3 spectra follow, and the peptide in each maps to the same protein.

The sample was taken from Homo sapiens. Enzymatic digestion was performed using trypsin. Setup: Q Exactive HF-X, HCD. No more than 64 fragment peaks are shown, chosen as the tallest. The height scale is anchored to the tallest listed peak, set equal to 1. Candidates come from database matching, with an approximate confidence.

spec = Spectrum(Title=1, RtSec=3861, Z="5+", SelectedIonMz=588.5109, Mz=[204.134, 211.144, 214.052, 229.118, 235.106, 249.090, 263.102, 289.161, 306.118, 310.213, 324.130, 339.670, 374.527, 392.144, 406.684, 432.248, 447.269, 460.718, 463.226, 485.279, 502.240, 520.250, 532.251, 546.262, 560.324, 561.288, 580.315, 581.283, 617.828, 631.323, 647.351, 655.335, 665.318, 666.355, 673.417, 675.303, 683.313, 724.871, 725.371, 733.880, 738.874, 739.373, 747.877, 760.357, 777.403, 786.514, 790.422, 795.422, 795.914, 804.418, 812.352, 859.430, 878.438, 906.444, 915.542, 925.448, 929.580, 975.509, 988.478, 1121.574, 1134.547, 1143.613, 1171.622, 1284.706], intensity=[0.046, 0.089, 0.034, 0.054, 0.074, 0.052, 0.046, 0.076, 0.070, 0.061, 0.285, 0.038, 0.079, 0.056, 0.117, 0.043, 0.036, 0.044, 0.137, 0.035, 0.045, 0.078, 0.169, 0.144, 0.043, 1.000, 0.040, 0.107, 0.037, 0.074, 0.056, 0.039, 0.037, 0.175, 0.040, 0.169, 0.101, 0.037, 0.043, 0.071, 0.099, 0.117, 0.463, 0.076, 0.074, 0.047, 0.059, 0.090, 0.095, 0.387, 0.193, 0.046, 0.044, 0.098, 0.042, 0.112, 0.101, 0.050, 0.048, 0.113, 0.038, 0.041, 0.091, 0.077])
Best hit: EGHPVYPQLRPGYIPIPVLHEGAENR - 0.98
Peaks accounted for: y2 289.16 | y5 546.26 | y6 675.30 | y7 2+ 406.68 | y8 925.45 | y8 2+ 463.23 | y10 1121.57 | y10 2+ 561.29 | y10 3+ 374.53 | y11 2+ 617.83 | b3 324.13 | b5 520.25 | b6 683.31 | b13 2+ 747.88 | b14 2+ 804.42 | b3-H2O 306.12 | b5-H2O 502.24 | b13-H2O 2+ 738.87 | int. IP 211.14 | int. IPV 310.21 | int. PVLH 447.27 | b13-H2O 2+ M+1 739.37

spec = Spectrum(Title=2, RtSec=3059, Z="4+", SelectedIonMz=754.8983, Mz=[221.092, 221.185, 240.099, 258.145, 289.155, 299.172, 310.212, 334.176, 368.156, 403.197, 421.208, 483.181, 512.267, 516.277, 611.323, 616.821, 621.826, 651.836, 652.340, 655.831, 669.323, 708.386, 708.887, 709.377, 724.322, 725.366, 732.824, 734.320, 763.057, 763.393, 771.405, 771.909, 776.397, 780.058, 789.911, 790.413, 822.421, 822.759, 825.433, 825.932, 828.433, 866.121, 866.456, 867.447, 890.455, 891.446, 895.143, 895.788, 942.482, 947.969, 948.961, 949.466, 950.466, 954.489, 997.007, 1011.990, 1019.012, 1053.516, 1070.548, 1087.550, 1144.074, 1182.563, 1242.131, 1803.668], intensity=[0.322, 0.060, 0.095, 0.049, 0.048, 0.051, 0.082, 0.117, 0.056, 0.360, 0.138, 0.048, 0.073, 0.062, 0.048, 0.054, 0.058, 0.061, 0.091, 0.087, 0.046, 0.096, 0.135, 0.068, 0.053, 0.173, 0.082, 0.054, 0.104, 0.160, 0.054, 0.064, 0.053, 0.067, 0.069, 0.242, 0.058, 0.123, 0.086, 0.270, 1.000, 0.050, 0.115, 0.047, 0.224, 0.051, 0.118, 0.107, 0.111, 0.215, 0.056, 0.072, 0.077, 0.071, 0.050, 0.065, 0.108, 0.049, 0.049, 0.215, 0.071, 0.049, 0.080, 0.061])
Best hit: GYISIPVIHEQNVTRPAAQPSFHQAQK - 0.99
Peaks accounted for: y5 611.32 | y8 942.48 | y9 1070.55 | y16 2+ 890.46 | y17 2+ 954.49 | y18 2+ 1019.01 | y19 2+ 1087.55 | y19 3+ 725.37 | y20 2+ 1144.07 | y20 3+ 763.06 | y22 2+ 1242.13 | y22 3+ 828.43 | y23 3+ 866.12 | y24 3+ 895.14 | b2 221.09 | b3 334.18 | b4 421.21 | b14 2+ 776.40 | y2-NH3 258.15 | y9-NH3 1053.52 | b4-H2O 403.20 | b5-H2O 516.28 | int. IPV 310.21 | y20 3+ M+1 763.39 | y23 3+ M+1 866.46

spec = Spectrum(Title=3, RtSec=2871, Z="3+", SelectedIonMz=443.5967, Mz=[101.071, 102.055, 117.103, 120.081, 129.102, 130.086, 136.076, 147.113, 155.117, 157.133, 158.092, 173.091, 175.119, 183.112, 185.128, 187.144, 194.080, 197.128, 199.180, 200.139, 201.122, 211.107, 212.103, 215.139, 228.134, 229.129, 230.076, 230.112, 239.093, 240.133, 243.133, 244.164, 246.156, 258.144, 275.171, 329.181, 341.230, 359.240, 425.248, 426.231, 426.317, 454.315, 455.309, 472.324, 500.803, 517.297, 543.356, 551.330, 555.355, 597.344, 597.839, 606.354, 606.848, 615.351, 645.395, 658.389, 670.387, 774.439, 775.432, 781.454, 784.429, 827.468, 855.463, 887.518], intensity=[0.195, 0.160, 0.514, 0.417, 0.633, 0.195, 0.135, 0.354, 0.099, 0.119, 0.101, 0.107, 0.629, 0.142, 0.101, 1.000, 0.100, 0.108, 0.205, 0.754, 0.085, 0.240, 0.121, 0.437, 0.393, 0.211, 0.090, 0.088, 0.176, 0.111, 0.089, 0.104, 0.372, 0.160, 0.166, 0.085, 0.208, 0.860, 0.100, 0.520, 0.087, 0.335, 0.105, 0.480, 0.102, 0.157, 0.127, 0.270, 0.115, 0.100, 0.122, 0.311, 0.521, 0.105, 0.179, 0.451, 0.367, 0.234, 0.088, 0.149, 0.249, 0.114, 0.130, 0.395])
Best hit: VQTILEKLEQK - 0.99
Peaks accounted for: y1 147.11 | y2 275.17 | y4 517.30 | y5 645.40 | y6 774.44 | y7 887.52 | y8 2+ 500.80 | y9 2+ 551.33 | y10 2+ 615.35 | b2 228.13 | b3 329.18 | b5 555.36 | y1-H2O 129.10 | y1-NH3 130.09 | y2-NH3 258.14 | y10-H2O 2+ 606.35 | y10-NH3 2+ 606.85 | b2-NH3 211.11 | a2 200.14 | immonium Q 101.07 | immonium E 102.06
Likely co-fragmented peptide: RIALTDNALIAR [z=3] - y1 175.12 | y2 246.16 | b3 341.23 | y3 359.24 | b4 454.32 | y4 472.32 | b6 670.39 | b7 784.43 | b8 855.46

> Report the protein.
BAG family molecular chaperone regulator 3 (BAG3, O95817).

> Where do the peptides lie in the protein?
EGHPVYPQLRPGYIPIPVLHEGAENR (81-106), GYISIPVIHEQNVTRPAAQPSFHQAQK (204-230), VQTILEKLEQK (487-497).

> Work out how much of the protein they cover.
They account for 64 of the protein's 575 residues (11%).